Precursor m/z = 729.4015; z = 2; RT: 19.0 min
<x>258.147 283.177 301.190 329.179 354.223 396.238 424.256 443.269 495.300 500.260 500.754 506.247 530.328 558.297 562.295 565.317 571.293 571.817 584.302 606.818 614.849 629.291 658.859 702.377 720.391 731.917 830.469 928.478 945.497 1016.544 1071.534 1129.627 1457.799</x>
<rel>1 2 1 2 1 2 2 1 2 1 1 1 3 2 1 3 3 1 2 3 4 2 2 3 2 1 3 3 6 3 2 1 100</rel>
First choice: AASVLADKGDAAAAVK (0.99)
Explained intensity: 88% | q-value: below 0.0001 | Protein match: Ancillary SecYEG translocon subunit (BruAb1_0400, Q57EY7) | Organism: Brucella abortus | Measured neutral mass: 1456.788 Da
Peak labels:
mz,ion
258.147,internal-ASV
329.179,b4
424.256,b5-H2O
495.300,b6-H2O
500.260,b11^2+
530.328,y6
562.295,b13-H2O^2+
565.317,y12^2+
571.293,b13^2+
606.818,b14^2+
614.849,y13^2+
702.377,y8
720.391,parent-H2O^2+
830.469,y9
928.478,b10
945.497,y10
1016.544,y11
1129.627,y12
1457.799,parent

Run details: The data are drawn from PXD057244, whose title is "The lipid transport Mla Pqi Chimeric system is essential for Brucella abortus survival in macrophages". Sample species: Brucella abortus. Conditions of this sample: material: cell lysate; extract: Strep-tag affinity pull-down of MpcA (MagStrep XT beads). Protein digestion was performed with trypsin. The peptides were measured on timsTOF Pro.